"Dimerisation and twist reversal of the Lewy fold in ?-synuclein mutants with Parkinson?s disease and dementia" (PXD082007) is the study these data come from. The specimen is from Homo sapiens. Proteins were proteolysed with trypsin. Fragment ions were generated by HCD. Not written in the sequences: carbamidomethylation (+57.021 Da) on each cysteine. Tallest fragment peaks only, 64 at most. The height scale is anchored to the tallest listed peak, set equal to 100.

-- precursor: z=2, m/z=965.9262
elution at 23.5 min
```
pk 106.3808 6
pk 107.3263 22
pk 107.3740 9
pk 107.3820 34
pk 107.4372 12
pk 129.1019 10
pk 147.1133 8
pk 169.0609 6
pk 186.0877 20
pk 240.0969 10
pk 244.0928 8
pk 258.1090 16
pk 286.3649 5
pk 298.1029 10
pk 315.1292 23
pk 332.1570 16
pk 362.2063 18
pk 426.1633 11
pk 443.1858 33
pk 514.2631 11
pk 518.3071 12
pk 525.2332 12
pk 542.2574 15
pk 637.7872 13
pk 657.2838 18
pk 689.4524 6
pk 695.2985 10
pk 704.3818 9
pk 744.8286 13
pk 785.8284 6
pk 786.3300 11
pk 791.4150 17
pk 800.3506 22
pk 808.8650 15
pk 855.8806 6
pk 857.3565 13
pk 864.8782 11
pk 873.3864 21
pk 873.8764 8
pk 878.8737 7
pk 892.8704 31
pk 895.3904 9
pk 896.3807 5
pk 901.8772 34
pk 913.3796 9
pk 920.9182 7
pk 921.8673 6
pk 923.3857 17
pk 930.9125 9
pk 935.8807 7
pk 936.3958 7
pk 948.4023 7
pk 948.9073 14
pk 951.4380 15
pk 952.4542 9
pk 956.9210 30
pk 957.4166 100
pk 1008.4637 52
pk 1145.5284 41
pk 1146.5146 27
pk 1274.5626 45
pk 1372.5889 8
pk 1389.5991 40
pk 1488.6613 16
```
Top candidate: ANEQVDEHGCSWRSGAK (prob. 99%)
PTMs: only the fixed ones
Monoisotopic mass: 1929.8388 Da
Precursor mass error: -0.5 ppm
Intensity explained: 74%
Backbone bonds with an ion: 14 of 16
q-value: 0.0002
Precursor neutral mass: 1929.838 Da
Specificity: one end was not made by the enzyme
Residues the ladder does not order: A1-N2, S14-G15
Explained peaks:
```
pk 106.3808 6 (?)
pk 107.3263 22 (?)
pk 107.3740 9 (?)
pk 107.3820 34 (?)
pk 107.4372 12 (?)
pk 129.1019 10 (y1-H2O)
pk 147.1133 8 (y1)
pk 169.0609 6 (b2-NH3)
pk 186.0877 20 (b2)
pk 240.0969 10 (EQ-H2O internal)
pk 244.0928 8 (NE internal)
pk 258.1090 16 (EQ internal)
pk 286.3649 5 (?)
pk 298.1029 10 (b3-NH3)
pk 315.1292 23 (b3)
pk 332.1570 16 (?)
pk 362.2063 18 (y4)
pk 426.1633 11 (b4-NH3)
pk 443.1858 33 (b4)
pk 514.2631 11 (a5)
pk 518.3071 12 (y5)
pk 525.2332 12 (b5-NH3)
pk 542.2574 15 (b5)
pk 637.7872 13 (y11 2+)
pk 657.2838 18 (b6)
pk 689.4524 6 (?)
pk 695.2985 10 (y12 2+)
pk 704.3818 9 (y6)
pk 744.8286 13 (y13 2+)
pk 785.8284 6 (?)
pk 786.3300 11 (b7)
pk 791.4150 17 (y7)
pk 800.3506 22 (y14-NH3 2+)
pk 808.8650 15 (y14 2+)
pk 855.8806 6 (?)
pk 857.3565 13 (b15 2+)
pk 864.8782 11 (y15-NH3 2+)
pk 873.3864 21 (y15 2+)
pk 873.8764 8 (?)
pk 878.8737 7 (?)
pk 892.8704 31 (b16 2+)
pk 895.3904 9 (a8)
pk 896.3807 5 (?)
pk 901.8772 34 (?)
pk 913.3796 9 (?)
pk 920.9182 7 (?)
pk 921.8673 6 (?)
pk 923.3857 17 (b8)
pk 930.9125 9 (?)
pk 935.8807 7 (?)
pk 936.3958 7 (?)
pk 948.4023 7 (?)
pk 948.9073 14 (?)
pk 951.4380 15 (y8)
pk 952.4542 9 (?)
pk 956.9210 30 (precursor-H2O 2+)
pk 957.4166 100 (precursor-NH3 2+)
pk 1008.4637 52 (y9)
pk 1145.5284 41 (y10)
pk 1146.5146 27 (?)
pk 1274.5626 45 (y11)
pk 1372.5889 8 (y12-NH3)
pk 1389.5991 40 (y12)
pk 1488.6613 16 (y13)
```